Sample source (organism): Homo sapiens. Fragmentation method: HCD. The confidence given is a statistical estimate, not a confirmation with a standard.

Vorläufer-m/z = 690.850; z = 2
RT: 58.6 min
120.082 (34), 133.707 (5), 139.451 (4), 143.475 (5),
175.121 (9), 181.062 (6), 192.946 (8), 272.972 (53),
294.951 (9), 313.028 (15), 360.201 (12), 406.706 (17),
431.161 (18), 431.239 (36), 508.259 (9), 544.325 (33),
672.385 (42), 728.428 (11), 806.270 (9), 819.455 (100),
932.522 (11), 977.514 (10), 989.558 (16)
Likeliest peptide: EDFGLFQLAGQR
P(correct): 0.90
PTMs: none | Share of listed intensity explained: 63% | Bonds covered: 7 of 11 | Observed mass: 1379.685 Da | Order not shown by the fragments: E1-F3, G4-L5, G10-Q11
What each peak is:
819.455  y7
672.385  y6
431.239  y4
120.082  imm(F)
544.325  y5
431.161  b4-H2O
989.558  y9
360.201  y3
175.121  y1